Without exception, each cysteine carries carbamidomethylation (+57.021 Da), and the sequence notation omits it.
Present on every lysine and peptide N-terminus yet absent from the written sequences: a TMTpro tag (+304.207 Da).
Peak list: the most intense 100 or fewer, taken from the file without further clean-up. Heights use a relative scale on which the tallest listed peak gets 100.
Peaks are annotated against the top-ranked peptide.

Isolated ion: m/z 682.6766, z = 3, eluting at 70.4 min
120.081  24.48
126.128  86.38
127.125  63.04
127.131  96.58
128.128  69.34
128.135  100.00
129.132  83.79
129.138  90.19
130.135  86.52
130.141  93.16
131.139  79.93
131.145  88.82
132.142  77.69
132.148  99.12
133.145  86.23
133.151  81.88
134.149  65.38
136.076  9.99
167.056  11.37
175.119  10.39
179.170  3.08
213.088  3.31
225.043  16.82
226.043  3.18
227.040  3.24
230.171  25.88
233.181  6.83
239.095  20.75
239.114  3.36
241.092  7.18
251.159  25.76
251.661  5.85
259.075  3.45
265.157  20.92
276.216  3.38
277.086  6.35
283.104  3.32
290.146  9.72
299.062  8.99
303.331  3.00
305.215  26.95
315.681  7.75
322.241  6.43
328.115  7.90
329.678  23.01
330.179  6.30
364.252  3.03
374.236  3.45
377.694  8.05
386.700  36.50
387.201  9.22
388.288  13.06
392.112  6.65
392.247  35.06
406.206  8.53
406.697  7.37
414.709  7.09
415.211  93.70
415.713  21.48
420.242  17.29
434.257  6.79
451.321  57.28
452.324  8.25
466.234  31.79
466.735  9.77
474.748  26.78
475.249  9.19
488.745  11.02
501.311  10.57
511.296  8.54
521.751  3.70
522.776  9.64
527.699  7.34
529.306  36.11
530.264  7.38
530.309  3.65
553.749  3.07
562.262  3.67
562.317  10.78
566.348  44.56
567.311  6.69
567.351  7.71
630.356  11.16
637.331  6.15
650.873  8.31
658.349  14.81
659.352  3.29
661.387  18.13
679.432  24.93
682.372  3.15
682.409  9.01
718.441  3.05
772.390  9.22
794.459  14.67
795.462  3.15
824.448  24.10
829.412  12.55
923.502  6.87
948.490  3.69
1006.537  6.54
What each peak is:
120.081  imm F
126.128  tag reporter
127.125  tag reporter
127.131  tag reporter
128.128  tag reporter
128.135  tag reporter
129.132  tag reporter
129.138  tag reporter
130.135  tag reporter
130.141  tag reporter
131.139  tag reporter
131.145  tag reporter
132.142  tag reporter
132.148  tag reporter
133.145  tag reporter
133.151  tag reporter
134.149  tag reporter
259.075  M[+15.9949]E-H2O internal
265.157  b2(2+)
277.086  M[+15.9949]E internal
305.215  cleaved tag
329.678  b3(2+)
330.179  b3(2+)+i
364.252  a1
377.694  b4-H2O(2+)
386.700  b4(2+)
387.201  b4(2+)+i
392.112  M[+15.9949]ED internal
392.247  b1
406.206  b5-H2O(2+)
406.697  b5-NH3(2+)
415.211  b5(2+)
415.713  b5(2+)+i
451.321  y1
452.324  y1+i
488.745  b6(2+)
501.311  a2
511.296  b2-H2O
529.306  b2
530.309  b2+i
553.749  b7-NH3(2+)
562.262  b7(2+)
566.348  y2
567.351  y2+i
630.356  a3
658.349  b3
659.352  b3+i
679.432  y3
772.390  b4
794.459  y4
795.462  y4+i
829.412  b5
923.502  y5
1006.537  y6-CH4SO
Suggested sequence: SHENGFM[+15.9949]EDLDK
Conf.: 99%
Close rivals: none found
Chemical formula: C75[13C]14H138N18[15N]4O30S
Calculated monoisotopic mass: 2045.0021 Da
Precursor error: +2.9 ppm
From protein: Glutamate receptor ionotropic, NMDA 1 (Grin1, P35439)
Protein positions: 779-790
Organism: Rattus norvegicus
Measured neutral mass: 2045.008 Da
Order not fixed by the main ion series: none

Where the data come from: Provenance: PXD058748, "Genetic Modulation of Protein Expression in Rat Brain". Source species: Rattus norvegicus. The sample: material: whole brain. Digestion of the proteins employed trypsin. The spectra come from Orbitrap Fusion, and fragmentation was by HCD.